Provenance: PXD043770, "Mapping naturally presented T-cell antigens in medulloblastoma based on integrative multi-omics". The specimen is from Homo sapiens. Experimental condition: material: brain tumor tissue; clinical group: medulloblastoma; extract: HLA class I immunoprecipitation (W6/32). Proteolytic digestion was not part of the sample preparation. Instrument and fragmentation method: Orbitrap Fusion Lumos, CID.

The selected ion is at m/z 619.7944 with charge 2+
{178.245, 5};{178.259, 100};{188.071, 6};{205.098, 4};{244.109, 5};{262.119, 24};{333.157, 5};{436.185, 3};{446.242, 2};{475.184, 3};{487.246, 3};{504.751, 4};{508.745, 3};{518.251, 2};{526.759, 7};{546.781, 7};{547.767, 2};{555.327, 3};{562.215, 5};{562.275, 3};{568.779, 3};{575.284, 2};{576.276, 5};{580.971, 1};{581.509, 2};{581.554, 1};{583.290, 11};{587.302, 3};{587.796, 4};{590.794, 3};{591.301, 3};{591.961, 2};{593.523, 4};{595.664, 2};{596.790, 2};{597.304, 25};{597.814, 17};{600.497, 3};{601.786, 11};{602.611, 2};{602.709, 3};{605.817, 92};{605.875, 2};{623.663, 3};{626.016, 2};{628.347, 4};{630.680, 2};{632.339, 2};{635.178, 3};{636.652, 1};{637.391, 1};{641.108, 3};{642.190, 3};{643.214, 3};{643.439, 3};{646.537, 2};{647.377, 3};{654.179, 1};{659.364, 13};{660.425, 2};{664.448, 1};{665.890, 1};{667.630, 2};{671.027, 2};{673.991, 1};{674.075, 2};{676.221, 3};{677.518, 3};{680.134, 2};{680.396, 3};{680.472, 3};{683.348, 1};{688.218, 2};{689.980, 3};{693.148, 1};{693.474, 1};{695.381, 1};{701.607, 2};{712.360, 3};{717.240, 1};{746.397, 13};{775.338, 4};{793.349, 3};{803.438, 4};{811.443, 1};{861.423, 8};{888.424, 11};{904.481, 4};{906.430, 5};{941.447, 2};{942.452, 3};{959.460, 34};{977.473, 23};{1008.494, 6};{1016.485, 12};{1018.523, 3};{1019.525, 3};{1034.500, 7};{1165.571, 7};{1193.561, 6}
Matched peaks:
- y1, 205.098
- y2, 262.119
- y3, 333.157
- y4, 446.242
- y6, 659.364
- y7, 746.397
- y8, 861.423
- y9, 1008.494
- y9^2+, 504.751
- b7, 793.349
- b8, 906.430
- b9, 977.473
- b10, 1034.500
- y2-H2O, 244.109
- b4-H2O, 475.184
- b5-H2O, 562.215
- b7-H2O, 775.338
- b8-H2O, 888.424
- b9-H2O, 959.460
- b10-H2O, 1016.485
- b10-H2O^2+, 508.745
Possible sequences:
1. ETFDSGRLAGW	high
Modifications: none
Calculated monoisotopic mass: 1237.5728 Da
Error: +1.2 ppm
Explained intensity: 30%
Bonds covered: 8 of 10
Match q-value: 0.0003
Species: Homo sapiens
Order not shown by the fragments: E1-T2, G6-R7